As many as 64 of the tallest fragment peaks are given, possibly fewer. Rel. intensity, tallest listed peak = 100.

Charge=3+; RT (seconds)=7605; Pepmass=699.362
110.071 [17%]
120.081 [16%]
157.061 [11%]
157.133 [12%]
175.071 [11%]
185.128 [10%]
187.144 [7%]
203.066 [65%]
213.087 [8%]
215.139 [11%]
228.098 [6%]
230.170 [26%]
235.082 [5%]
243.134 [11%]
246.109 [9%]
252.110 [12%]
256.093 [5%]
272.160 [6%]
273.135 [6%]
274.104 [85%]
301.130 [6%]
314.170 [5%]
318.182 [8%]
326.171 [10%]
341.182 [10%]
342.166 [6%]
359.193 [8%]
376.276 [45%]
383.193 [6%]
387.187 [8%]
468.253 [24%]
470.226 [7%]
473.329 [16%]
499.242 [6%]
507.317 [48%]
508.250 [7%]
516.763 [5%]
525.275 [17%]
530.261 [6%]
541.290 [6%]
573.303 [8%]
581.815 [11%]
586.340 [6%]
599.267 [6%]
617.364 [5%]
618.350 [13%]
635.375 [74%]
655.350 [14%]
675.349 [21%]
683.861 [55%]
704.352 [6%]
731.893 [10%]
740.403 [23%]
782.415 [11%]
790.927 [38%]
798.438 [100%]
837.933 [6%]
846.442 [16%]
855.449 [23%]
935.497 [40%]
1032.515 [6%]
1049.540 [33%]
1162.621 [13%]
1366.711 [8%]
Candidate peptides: {"SDALETLGFLNHYQMK[TMT6plex]": 0.99}
Mods: a TMT 6/10/11-plex tag on K16
Formula: C91[13C]4H147N22[15N]O28S
Explained intensity: 89%
Taxon: Felis catus
Stretches of unproven order: S1-D2
Peak annotations:
110.071  immonium H
120.081  immonium F
157.133  internal-AL-CO
175.071  a2
185.128  internal-AL
187.144  internal-TL-CO
203.066  b2
215.139  internal-TL
230.170  intact tag
243.134  internal-LE
246.109  a3
252.110  internal-NH
256.093  b3-H2O
272.160  internal-TLG
273.135  internal-HY-CO
274.104  b3
301.130  internal-HY
314.170  internal-ALE
318.182  internal-LGF
359.193  a4
376.276  y1
387.187  b4
468.253  y5^2
507.317  y2
516.763  y6-NH3^2
525.275  y6^2
573.303  y7-NH3^2
581.815  y7^2
599.267  b6-H2O
617.364  y3-H2O
618.350  y3-NH3
635.375  y3
655.350  y8^2
675.349  y9-NH3^2
683.861  y9^2
731.893  y10-NH3^2
740.403  y10^2
782.415  y11-NH3^2
790.927  y11^2
798.438  y4
846.442  y12-H2O^2
855.449  y12^2
935.497  y5
1032.515  y6-NH3
1049.540  y6
1162.621  y7
1366.711  y9

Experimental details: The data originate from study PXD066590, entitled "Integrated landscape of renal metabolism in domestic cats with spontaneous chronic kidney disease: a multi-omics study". Derived from Felis catus. Sample details: material: kidney medulla. Digestion of the proteins employed trypsin. The mass spectrometer used for acquisition was Orbitrap Fusion Lumos.